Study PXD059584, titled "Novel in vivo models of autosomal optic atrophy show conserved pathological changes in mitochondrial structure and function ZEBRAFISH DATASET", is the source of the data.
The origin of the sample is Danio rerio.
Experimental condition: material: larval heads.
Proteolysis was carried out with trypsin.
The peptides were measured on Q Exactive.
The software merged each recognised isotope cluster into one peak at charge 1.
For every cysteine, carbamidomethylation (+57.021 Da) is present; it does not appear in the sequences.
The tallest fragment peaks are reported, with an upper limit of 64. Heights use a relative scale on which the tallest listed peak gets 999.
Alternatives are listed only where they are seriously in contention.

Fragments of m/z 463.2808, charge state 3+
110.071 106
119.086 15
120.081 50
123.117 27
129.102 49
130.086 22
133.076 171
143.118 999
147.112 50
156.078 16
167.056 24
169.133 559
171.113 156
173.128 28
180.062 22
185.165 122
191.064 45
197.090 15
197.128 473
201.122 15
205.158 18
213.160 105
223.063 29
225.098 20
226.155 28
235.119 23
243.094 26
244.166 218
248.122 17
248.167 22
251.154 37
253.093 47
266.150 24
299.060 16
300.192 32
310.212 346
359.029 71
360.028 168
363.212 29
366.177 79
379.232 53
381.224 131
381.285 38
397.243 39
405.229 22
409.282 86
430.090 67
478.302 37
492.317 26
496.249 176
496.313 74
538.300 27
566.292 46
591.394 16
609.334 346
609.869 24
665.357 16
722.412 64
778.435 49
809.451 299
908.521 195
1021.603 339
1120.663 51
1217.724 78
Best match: GIPVLVSLLDHPK (confidence 0.99)
PTMs: none; Formula: C65H110N16O17; Monoisotopic mass: 1386.8235 Da; Mass error: -2.1 ppm; Explained intensity: 81%; Taxon: Danio rerio; Order taken from the database: G1-I2
Labelled peaks:
147.112,y1
244.166,y2
381.224,y3
496.249,y4
609.334,y5
722.412,y6
809.451,y7
405.229,y7++
908.521,y8
1021.603,y9
1120.663,y10
1217.724,y11
171.113,b2
129.102,y1-H2O
130.086,y1-NH3
226.155,y2-H2O
363.212,y3-H2O
143.118,a2
169.133,internal PV-CO
173.128,internal SL-CO
185.165,internal VL-CO
197.128,internal PV
201.122,internal SL
213.160,internal VL
225.098,internal DH-CO
235.119,internal HP
253.093,internal DH
300.192,internal LVS
310.212,internal IPV
366.177,internal LDH
409.282,internal PVLV
496.313,internal PVLVS
110.071,H immonium